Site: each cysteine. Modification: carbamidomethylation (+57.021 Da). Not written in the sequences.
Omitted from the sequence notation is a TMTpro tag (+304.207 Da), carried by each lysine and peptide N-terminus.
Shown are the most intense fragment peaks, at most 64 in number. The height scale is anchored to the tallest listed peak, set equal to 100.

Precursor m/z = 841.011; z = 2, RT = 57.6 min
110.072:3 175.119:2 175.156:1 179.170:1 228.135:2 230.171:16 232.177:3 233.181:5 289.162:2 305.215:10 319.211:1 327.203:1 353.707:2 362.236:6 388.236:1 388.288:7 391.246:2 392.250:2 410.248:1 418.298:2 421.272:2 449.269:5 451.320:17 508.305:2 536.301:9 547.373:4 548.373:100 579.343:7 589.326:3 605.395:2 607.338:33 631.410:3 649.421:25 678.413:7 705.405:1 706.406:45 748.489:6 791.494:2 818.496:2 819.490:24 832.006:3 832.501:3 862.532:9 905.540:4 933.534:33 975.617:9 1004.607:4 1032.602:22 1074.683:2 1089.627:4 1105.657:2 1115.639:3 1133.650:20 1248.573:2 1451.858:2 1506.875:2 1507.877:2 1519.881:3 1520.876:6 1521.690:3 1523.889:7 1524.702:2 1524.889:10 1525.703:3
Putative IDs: {"GSSAVLNVTPK": "high, 99%"}
Mods: only the fixed ones | Formula: C62[13C]14H131N15[15N]4O22 | Calculated mass: 1680.0067 Da | Cleavages seen: 10 of 10 | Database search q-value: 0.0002 | Source protein: DENN domain-containing protein 3 (DENND3, A2RUS2) | Order taken from the database: none
Marked peaks:
ion	m/z
int(LN)	228.135
whole tag	305.215
int(VLN)	327.203
b1+	362.236
a2+	421.272
b2+	449.269
y1+	451.320
a3+	508.305
b3+	536.301
y2+	548.373
a4+	579.343
b4-H2O+	589.326
b4+	607.338
y3-H2O+	631.410
y3+	649.421
a5+	678.413
b5+	706.406
y4+	748.489
a6+	791.494
b6+	819.490
prec-H2O++	832.006
prec-NH3++	832.501
y5+	862.532
a7+	905.540
b7+	933.534
y6+	975.617
a8+	1004.607
b8+	1032.602
y7+	1074.683
a9+	1105.657
b9-H2O+	1115.639
b9+	1133.650

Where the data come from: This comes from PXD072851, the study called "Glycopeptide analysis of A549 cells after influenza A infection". Conditions of this sample: organism: Homo sapiens; influenza A virus; strain: A549; material: cells; fraction: F13. Protease used: trypsin. Ion dissociation was performed by HCD.